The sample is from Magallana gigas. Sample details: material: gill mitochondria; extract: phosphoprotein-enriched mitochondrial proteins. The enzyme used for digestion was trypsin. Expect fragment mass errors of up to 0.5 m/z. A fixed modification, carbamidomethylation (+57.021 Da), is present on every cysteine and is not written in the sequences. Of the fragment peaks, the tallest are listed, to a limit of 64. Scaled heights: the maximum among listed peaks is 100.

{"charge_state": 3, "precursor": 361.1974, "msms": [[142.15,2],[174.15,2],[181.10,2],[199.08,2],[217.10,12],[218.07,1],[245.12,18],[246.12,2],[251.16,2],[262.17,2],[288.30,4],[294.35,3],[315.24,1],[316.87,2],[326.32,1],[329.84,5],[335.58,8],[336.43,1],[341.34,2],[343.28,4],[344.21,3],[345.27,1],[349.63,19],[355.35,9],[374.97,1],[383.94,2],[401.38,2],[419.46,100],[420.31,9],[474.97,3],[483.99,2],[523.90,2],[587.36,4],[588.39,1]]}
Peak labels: 419.46 (y6++); 245.12 (b2); 217.10 (a2); 355.35 (precursor-H2O+++); 587.36 (y4); 288.30 (y2); 294.35 (y4++); 483.99 (y7++); 341.34 (b5++); 588.39 (y4 isotope)
Suggested sequence: DEIHWLLR
Confidence: very high
Mods: none
Formula: C50H76N14O13
Error: -1.2 ppm
Explained intensity: 65%
Cleavages seen: 5 of 7
Measured neutral mass: 1080.570 Da
Residues whose order the peaks leave open: I3-H4, L7-R8